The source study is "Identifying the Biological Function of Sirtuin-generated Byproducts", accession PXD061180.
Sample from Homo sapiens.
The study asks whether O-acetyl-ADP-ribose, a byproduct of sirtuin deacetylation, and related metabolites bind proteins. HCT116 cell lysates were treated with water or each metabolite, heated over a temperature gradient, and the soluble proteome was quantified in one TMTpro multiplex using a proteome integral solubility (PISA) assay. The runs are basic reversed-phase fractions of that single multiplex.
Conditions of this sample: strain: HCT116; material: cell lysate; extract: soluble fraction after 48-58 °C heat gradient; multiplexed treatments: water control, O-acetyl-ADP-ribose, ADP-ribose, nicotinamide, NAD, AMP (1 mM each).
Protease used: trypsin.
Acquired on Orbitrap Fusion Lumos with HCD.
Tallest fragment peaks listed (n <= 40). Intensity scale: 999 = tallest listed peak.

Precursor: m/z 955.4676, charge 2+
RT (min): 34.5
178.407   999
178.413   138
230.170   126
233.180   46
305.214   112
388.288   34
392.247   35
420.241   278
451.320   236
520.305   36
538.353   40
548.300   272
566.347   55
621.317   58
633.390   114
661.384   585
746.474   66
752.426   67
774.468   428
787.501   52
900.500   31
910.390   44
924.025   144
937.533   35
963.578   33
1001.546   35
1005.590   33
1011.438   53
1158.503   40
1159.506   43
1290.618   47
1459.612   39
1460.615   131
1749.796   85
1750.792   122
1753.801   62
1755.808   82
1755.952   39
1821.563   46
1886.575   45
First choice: (+304.21)-SNDC(+57.02)ETFWDK(+304.21)
Posterior probability: 0.90
Next best: -
PTMs: a TMTpro tag on the N-terminus, carbamidomethylation on C4 and a TMTpro tag on K10 | Formula: C71[13C]14H126N16[15N]4O27S | Monoisotopic mass: 1908.9173 Da | Backbone bonds with an ion: 7 of 9 | Protein: C-type mannose receptor 2 (MRC2, Q9UBG0) | Position in protein: 232-241 | Measured neutral mass: 1908.921 Da | Order not shown by the fragments: N2-D3, C4-E5
What each peak is: tag ion = 305.214, b1 = 392.247, y1 = 451.320, y2 = 566.347, b3 = 621.317, y3 = 752.426, b5 = 910.390, b6 = 1011.438, b7 = 1158.503, b7 iso1 = 1159.506, b9 = 1459.612